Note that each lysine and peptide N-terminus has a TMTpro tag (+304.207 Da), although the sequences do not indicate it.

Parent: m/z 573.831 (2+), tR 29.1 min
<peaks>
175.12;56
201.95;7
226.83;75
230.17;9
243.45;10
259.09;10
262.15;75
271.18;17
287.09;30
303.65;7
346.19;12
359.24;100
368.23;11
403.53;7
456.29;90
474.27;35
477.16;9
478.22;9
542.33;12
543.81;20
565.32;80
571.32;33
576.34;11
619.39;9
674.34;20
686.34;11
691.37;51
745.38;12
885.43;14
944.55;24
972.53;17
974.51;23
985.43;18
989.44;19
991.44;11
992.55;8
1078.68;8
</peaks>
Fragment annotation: {"175.12": "y1", "456.29": "y4", "571.32": "y5", "686.34": "y6", "576.34": "b2", "691.37": "b3", "972.53": "b6", "271.18": "y2-NH3", "368.23": "y3-NH3", "674.34": "b3-NH3", "745.38": "b4-NH3", "944.55": "a6", "565.32": "prec-NH3++"}
Top hit: RDDAPLR
Match confidence: 0.90
Not ruled out: none close
Bond coverage: 4 of 6
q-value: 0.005
Precursor neutral mass: 1145.647 Da
Order not shown by the fragments: A4-L6

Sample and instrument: For digestion, trypsin was used. Instrument for these spectra: Orbitrap Fusion Lumos.